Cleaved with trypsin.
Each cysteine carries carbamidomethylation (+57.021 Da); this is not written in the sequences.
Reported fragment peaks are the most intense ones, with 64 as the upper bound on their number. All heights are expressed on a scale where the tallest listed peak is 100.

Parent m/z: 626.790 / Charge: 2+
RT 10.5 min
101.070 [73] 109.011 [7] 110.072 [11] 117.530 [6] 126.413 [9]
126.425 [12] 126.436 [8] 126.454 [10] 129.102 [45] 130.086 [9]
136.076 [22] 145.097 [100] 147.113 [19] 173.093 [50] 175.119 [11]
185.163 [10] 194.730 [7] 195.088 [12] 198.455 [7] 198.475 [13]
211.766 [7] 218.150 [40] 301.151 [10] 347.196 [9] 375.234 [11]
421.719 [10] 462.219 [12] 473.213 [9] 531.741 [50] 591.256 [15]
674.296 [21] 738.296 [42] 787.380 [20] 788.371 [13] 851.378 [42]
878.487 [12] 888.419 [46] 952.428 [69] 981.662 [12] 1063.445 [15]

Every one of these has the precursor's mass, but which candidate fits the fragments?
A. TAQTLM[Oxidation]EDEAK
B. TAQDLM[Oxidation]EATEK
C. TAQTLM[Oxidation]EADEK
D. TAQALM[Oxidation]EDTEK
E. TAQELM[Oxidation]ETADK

Which one? A, TAQTLM[Oxidation]EDEAK. Count of matched b and y ions: 10 for A, 4 for B, 8 for C, 4 for D and 4 for E.

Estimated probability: 0.99
Fragment assignments: immonium Q 101.07; y1-18 129.10; y1-17 130.09; a2 145.10; y1 147.11; b2 173.09; y2 218.15; b3 301.15; y3 347.20; y4 462.22; y9-18^2 531.74; y5 591.26; y6-64 674.30; y6 738.30; y7-64 787.38; y7 851.38; y8 952.43; y9-17 1063.45